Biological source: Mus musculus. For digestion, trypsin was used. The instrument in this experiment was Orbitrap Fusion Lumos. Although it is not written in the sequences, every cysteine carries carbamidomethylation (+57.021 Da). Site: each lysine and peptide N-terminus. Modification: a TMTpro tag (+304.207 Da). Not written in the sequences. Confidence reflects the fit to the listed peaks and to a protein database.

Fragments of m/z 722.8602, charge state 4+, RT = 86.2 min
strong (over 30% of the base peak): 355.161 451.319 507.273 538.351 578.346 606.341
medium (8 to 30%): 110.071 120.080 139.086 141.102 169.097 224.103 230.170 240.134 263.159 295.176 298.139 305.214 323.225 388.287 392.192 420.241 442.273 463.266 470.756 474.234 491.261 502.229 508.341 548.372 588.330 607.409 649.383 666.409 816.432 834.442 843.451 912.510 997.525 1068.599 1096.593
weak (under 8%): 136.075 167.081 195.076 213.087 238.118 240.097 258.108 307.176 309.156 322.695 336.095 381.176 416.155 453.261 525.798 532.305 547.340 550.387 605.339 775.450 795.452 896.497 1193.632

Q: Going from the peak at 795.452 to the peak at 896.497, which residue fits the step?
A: The separation is 101.045, consistent with threonine (T) at residue mass 101.048.

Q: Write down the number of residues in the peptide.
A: Number of residues: 22.

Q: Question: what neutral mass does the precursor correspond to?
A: A neutral mass of 2887.412 Da follows from (m/z − 1.00728) × 4.

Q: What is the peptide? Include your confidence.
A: DSVPAS(ph)PGVPAADFPAETEQSK
Confidence: 99%

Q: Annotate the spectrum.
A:
451.32 y1
538.35 y2
666.41 y3
795.45 y4
896.50 y5
1193.63 y8
420.24 b1
507.27 b2
606.34 b3
649.38 y3-NH3
588.33 b3-H2O
843.45 b6-H3PO4
997.53 b8-H3PO4
578.35 a3
141.10 int(PA-CO)
169.10 int(PA)
240.10 int(EQ-H2O)
240.13 int(PAA)
258.11 int(EQ)
298.14 int(PAE)
336.10 int(PAS(ph))
355.16 int(PAAD)
502.23 int(PAADF)
120.08 imm F
305.21 intact tag

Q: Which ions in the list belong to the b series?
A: b1, b2 and b3.

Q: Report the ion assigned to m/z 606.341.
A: m/z: 606.341 | Ion: b3 | Description: the first 3 residues (DSV), charge 1+

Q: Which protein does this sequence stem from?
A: DNA topoisomerase 2-alpha (Top2a, Q01320), residues 1383 to 1404.